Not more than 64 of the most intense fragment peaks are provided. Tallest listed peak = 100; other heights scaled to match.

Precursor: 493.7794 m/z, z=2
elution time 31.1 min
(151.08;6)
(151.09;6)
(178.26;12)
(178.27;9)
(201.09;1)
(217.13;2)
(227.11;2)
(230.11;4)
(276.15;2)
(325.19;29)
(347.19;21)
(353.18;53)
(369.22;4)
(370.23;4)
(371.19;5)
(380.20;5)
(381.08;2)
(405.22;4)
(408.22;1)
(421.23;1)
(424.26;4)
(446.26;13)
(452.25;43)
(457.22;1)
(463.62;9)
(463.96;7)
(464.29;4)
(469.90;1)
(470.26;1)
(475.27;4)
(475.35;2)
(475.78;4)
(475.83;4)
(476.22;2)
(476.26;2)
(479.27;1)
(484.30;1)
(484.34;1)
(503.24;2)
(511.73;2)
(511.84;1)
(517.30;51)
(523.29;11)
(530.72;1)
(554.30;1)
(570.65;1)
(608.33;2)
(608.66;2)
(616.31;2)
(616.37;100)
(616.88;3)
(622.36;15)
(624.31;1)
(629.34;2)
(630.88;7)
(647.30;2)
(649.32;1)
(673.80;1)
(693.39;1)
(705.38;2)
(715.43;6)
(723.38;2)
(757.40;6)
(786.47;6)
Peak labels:
  276.15 y_2 +EK
  347.19 y_3 +A
  446.26 y_4 +V
  517.30 y_5 +A
  616.37 y_6 +V
  715.43 y_7 +V
  786.47 y_8 +A
  201.09 b_2 +EA
  371.19 b_4 +AV
  470.26 b_5 +V
  353.18 b_4-H2O
  452.25 b_5-H2O
  523.29 b_6-H2O
  622.36 b_7-H2O
  693.39 b_8-H2O
Proposed peptide: EAAVVAVAEK, probability 99%
PTMs: none
Theoretical neutral mass: 985.5444 Da
Mass error: -0.2 ppm
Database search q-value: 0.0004
Protein: Selenoprotein H (SELENOH, Q8IZQ5)
Position in protein: 11-20
Protein's organism: Homo sapiens
Observed mass: 985.544 Da

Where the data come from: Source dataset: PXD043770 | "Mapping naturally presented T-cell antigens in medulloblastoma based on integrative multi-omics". The sample originates from Homo sapiens. Sample conditions: material: brain tumor tissue; clinical group: medulloblastoma; extract: HLA class I immunoprecipitation (W6/32). No protease was used to prepare these peptides. The fragmentation method was CID, and the measurements were made on Orbitrap Fusion Lumos.